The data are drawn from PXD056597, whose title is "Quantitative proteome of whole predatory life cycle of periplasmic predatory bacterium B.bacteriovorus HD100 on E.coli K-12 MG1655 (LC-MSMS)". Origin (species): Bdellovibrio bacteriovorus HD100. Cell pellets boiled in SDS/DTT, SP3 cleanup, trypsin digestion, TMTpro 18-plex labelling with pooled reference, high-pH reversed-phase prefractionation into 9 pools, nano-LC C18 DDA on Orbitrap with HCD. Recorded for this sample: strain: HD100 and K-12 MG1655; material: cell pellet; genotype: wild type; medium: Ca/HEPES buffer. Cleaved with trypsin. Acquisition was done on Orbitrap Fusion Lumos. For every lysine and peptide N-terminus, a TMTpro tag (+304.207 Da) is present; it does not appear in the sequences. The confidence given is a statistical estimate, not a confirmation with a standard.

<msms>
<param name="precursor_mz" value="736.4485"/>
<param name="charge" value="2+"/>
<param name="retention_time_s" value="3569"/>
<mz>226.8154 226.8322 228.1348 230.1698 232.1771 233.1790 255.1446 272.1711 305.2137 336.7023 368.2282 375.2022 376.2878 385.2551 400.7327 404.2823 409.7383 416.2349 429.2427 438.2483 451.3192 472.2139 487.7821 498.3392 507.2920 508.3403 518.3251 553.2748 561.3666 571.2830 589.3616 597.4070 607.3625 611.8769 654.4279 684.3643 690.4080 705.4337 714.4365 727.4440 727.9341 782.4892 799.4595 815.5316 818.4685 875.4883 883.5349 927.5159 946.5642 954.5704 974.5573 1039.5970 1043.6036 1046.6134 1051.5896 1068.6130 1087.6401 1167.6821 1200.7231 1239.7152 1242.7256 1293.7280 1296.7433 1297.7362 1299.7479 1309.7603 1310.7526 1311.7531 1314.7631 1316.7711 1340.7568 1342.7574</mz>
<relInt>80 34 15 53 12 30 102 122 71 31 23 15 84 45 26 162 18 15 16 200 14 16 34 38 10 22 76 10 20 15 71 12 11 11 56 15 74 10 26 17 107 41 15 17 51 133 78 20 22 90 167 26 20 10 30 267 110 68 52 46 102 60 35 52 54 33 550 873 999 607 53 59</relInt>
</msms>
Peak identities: 272.1711 = y2 +PR | 385.2551 = y3 +I | 498.3392 = y4 +I | 597.4070 = y5 +V | 654.4279 = y6 +G | 782.4892 = y7 +Q | 883.5349 = y8 +T | 954.5704 = y9 +A | 1068.6130 = y10 +N | 404.2823 = b1 +V | 518.3251 = b2 +N | 589.3616 = b3 +A | 690.4080 = b4 +T | 818.4685 = b5 +Q | 875.4883 = b6 +G | 974.5573 = b7 +V | 1087.6401 = b8 +I | 1200.7231 = b9 +I | 255.1446 = y2-17 | 368.2282 = y3-17 | 1051.5896 = y10-17 | 376.2878 = a1 | 561.3666 = a3 | 946.5642 = a7 | 727.4440 = precursor-18(2+) | 727.9341 = precursor-17(2+) | 305.2137 = tag ion
Proposed sequence: VNATQGVIIPR
Conf.: firm
Chemical formula: C59[13C]7H115N17[15N]2O18
Calculated mass: 1470.8843 Da
Error: -1.3 ppm
Explained intensity: 32%
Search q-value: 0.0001
Species: Bdellovibrio bacteriovorus
Precursor neutral mass: 1470.882 Da
Order not shown by the fragments: P10-R11